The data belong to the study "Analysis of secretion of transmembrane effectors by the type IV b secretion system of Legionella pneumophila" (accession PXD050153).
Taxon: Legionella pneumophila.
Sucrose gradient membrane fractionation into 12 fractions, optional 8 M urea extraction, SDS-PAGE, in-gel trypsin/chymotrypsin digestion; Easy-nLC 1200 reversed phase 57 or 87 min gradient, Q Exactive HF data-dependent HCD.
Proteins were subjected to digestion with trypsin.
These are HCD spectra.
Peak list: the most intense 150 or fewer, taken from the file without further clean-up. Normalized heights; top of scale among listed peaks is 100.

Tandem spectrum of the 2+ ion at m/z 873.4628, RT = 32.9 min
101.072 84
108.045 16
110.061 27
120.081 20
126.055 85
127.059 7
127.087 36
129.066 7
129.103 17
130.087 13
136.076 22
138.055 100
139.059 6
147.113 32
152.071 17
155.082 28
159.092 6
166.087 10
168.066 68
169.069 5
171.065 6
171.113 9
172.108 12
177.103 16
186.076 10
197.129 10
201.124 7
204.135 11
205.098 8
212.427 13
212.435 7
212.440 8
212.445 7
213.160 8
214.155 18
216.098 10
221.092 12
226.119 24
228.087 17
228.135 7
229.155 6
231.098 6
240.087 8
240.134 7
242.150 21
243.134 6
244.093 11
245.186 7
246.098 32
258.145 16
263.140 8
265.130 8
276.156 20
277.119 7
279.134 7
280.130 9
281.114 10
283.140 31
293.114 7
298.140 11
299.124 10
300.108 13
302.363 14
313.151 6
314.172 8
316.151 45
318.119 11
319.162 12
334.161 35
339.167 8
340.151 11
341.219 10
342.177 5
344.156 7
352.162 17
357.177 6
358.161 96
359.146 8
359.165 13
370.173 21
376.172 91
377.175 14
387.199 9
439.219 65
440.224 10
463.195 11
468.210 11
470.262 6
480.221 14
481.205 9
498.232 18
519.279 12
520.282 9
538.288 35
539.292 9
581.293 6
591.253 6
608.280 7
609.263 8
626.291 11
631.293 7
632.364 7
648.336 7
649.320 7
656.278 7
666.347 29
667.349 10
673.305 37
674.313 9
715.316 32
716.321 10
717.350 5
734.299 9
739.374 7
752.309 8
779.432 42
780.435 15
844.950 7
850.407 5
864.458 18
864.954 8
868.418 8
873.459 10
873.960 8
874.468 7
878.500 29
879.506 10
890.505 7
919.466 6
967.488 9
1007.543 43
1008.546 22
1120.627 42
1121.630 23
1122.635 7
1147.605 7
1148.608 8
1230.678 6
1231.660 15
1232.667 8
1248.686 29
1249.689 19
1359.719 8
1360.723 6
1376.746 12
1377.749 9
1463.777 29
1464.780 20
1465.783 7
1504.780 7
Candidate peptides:
#1 GPQSQQLEVLQVYEK, almost certain, 99%
Theoretical neutral mass: 1744.8996 Da
Intensity explained: 44%
Bonds covered: 14 of 14
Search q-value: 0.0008
Source protein: Cell division protein FtsQ (ftsQ, A0A2S6EV54)
Species: Legionella pneumophila
Neutral mass: 1744.911 Da
Assignments:
101.07 imm Q
127.09 a2
129.10 y1-H2O
130.09 y1-NH3
136.08 imm Y
147.11 y1
155.08 b2
258.15 y2-H2O
265.13 b3-H2O
276.16 y2
283.14 b3
313.15 internal PQS
341.22 internal VLQ
342.18 a4
344.16 internal QSQ
352.16 b4-H2O
370.17 b4
439.22 y3
440.22 y3 isotope
470.26 internal QLEV
480.22 b5-H2O
481.21 b5-NH3
498.23 b5
538.29 y4
539.29 y4 isotope
608.28 b6-H2O
609.26 b6-NH3
626.29 b6
648.34 y5-H2O
649.32 y5-NH3
666.35 y5
667.35 y5 isotope
739.37 b7
779.43 y6
780.44 y6 isotope
844.95 y14²⁺
850.41 b8-H2O
864.46 parent-H2O²⁺
864.95 parent-H2O²⁺ isotope
868.42 b8
873.46 parent²⁺
873.96 parent²⁺ isotope
874.47 parent²⁺ 2nd isotope
878.50 y7
879.51 y7 isotope
967.49 b9
1007.54 y8
1008.55 y8 isotope
1120.63 y9
1121.63 y9 isotope
1122.64 y9 2nd isotope
1230.68 y10-H2O
1231.66 y10-NH3
1232.67 y10-NH3 isotope
1248.69 y10
1249.69 y10 isotope
1359.72 y11-NH3
1360.72 y11-NH3 isotope
1376.75 y11
1377.75 y11 isotope
1463.78 y12
1464.78 y12 isotope
1465.78 y12 2nd isotope